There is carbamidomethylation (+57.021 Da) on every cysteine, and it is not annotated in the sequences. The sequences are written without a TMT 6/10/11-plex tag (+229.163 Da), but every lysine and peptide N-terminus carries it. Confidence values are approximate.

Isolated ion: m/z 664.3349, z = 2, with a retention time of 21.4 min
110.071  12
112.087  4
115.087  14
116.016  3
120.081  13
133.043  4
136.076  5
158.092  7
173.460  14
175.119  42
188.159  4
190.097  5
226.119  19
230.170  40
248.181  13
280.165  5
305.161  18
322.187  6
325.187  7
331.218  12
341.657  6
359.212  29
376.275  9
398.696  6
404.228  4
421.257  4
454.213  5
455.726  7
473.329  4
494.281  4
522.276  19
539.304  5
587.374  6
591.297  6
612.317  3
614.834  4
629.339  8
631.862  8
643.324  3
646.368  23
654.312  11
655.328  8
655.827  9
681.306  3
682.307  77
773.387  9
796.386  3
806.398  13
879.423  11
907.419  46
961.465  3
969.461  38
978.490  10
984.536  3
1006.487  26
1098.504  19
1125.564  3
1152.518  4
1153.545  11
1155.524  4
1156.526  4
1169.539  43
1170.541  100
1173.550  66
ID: EYCPQVFR (prob. 0.99)
PTMs: only the fixed ones | Theoretical neutral mass: 1326.6593 Da | Share of listed intensity explained: 57% | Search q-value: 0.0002 | Neutral mass: 1326.655 Da | Order taken from the database: P4-Q5
Annotated peaks: imm R-NH3 at 112.087, imm F at 120.081, imm C(cam) at 133.043, imm Y at 136.076, y1-NH3 at 158.092, y1 at 175.119, internal-PQ at 226.119, whole tag at 230.170, y2-NH3 at 305.161, y2 at 322.187, internal-PQV at 325.187, a1 at 331.218, b1 at 359.212, y3-NH3 at 404.228, y3 at 421.257, a2 at 494.281, b2 at 522.276, y5-NH3 at 629.339, y5 at 646.368, a3 at 654.312, p-H2O++ at 655.328, p-NH3++ at 655.827, b3 at 682.307, y6 at 806.398, a5 at 879.423, b5 at 907.419, y7 at 969.461, a6 at 978.490, b6 at 1006.487, a7 at 1125.564, b7 at 1153.545

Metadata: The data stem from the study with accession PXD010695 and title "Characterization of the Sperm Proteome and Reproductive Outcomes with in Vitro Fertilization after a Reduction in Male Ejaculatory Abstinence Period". Sample: Homo sapiens. Recorded for this sample: material: sperm from semen; clinical group: normal. Proteins were subjected to digestion with trypsin. The mass spectrometer used was Orbitrap Fusion, with HCD as the fragmentation method.